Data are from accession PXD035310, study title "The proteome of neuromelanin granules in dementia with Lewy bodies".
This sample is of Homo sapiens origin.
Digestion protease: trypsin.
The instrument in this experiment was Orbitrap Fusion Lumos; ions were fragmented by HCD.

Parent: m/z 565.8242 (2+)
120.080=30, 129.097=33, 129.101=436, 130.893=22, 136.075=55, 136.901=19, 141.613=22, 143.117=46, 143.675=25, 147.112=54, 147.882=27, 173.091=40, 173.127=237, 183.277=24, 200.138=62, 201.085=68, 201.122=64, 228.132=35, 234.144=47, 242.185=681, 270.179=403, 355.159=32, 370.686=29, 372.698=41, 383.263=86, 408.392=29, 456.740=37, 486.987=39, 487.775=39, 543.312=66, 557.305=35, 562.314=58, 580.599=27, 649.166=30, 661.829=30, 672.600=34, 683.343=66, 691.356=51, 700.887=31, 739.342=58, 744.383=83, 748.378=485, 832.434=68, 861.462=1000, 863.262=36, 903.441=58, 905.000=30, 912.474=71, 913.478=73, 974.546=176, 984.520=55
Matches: {"[Carbamidomethyl]-VLLGETGKEK": "80%", "anything else": "20%"}
Ions assigned: y8 = 861.46; a2 = 242.19; y7 = 748.38; a1 = 129.10; b2 = 270.18; y9 = 974.55; b3 = 383.26; y5 = 562.31; b9 = 984.52; y1 = 147.11; y6 = 691.36; y9(2+) = 487.78; precursor-NH3(2+) = 557.31